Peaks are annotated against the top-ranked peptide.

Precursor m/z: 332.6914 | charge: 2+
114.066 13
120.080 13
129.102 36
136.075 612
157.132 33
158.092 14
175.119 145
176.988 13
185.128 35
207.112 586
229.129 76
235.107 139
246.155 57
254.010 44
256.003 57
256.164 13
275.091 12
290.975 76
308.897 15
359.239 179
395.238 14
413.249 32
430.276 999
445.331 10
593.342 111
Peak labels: 175.119 is y1, 246.155 is y2, 359.239 is y3, 430.276 is y4, 593.342 is y5, 235.107 is b2, 158.092 is y1-NH3, 229.129 is y2-NH3, 413.249 is y4-NH3, 207.112 is a2, 157.132 is int AI-CO, 185.128 is int AI, 256.164 is int AIA, 136.075 is immonium Y
Possible sequences:
1. AYAIAR, probability 50%
2. AYALAR, probability 50%
Neutral mass: 663.368 Da

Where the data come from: This one is from Homo sapiens. Proteins were cut into peptides with trypsin. The technique used to fragment the peptides was HCD.